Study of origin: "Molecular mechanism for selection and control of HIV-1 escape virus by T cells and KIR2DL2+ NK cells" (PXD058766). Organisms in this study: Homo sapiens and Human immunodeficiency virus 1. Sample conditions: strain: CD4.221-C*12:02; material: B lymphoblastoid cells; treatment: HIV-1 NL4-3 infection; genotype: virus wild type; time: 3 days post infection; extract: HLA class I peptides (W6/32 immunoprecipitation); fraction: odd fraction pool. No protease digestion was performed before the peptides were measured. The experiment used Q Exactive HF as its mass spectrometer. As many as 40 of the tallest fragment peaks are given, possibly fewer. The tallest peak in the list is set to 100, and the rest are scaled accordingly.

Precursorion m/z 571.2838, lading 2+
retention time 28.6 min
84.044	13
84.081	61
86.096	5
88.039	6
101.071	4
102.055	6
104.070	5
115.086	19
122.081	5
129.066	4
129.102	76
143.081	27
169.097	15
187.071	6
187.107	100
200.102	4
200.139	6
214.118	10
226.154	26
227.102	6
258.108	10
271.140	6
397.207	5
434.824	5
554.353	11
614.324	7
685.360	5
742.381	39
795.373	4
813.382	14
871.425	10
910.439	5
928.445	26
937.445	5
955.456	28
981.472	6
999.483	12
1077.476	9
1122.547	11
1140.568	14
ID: AAAGEGARSPSPA
Certainty: 99%
Modifications: none; Chemical formula: C46H76N16O18; Calculated mass: 1140.5523 Da; Precursor mass error: +0.6 ppm; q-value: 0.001; Organism: Homo sapiens; Measured neutral mass: 1140.553 Da; Order taken from the database: R8-S11, P12-A13
Peak labels: 84.044 = imm(E-18), 101.071 = AG-28 internal, 102.055 = imm(E), 115.086 = a2, 129.066 = AG internal, 143.081 = b2, 169.097 = y2-18, 187.071 = GE internal, 187.107 = y2, 200.102 = AAG internal, 214.118 = b3, 258.108 = AGE internal, 271.140 = b4, 614.324 = y6, 685.360 = y7, 742.381 = y8, 871.425 = y9, 910.439 = y10-18, 928.445 = y10, 937.445 = b11-18, 955.456 = b11, 981.472 = y11-18, 999.483 = y11